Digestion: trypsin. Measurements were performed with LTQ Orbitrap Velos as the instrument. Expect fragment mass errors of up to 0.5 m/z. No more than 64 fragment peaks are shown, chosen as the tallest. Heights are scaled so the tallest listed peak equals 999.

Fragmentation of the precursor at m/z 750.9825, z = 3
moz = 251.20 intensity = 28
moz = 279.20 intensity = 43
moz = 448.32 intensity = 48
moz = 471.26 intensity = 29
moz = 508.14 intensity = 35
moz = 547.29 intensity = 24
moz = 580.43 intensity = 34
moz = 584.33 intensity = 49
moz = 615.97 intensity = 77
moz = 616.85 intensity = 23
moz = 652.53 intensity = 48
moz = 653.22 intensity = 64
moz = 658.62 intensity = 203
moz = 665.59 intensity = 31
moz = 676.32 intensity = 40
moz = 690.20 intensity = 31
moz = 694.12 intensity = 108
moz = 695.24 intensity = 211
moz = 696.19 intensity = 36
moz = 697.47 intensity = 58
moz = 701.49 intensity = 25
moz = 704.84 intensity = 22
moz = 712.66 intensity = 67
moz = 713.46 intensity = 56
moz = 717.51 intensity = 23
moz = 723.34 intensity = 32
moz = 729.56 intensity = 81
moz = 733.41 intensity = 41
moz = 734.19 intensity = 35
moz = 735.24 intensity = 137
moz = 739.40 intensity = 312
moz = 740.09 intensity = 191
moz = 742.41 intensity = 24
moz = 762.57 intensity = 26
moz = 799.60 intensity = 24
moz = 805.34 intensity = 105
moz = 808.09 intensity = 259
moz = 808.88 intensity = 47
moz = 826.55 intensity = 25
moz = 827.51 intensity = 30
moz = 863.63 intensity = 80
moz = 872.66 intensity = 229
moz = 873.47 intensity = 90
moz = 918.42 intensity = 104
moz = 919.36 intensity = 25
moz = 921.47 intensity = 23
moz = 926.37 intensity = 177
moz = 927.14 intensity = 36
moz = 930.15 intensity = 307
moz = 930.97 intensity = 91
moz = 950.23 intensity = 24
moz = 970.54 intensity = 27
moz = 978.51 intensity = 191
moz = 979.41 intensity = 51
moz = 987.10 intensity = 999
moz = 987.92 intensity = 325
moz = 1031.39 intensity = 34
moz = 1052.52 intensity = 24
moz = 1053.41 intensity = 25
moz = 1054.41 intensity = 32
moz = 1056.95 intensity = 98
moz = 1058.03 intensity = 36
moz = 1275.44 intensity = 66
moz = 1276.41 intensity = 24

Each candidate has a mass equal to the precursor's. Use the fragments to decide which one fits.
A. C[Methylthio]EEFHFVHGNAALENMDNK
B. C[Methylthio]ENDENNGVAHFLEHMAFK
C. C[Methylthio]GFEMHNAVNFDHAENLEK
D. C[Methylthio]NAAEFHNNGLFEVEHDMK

Final answer: B, C[Methylthio]ENDENNGVAHFLEHMAFK. Matched b and y ions: 6 for A, 13 for B, 4 for C and 3 for D.

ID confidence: near certain, 99%
Interpreted peaks:
a2	251.20
b2	279.20
b4	508.14
y9++	580.43
y10++	615.97
y17+++	658.62
y11++	665.59
y12++	694.12
y14++	808.09
y15++	872.66
y16++	930.15
y17++	987.10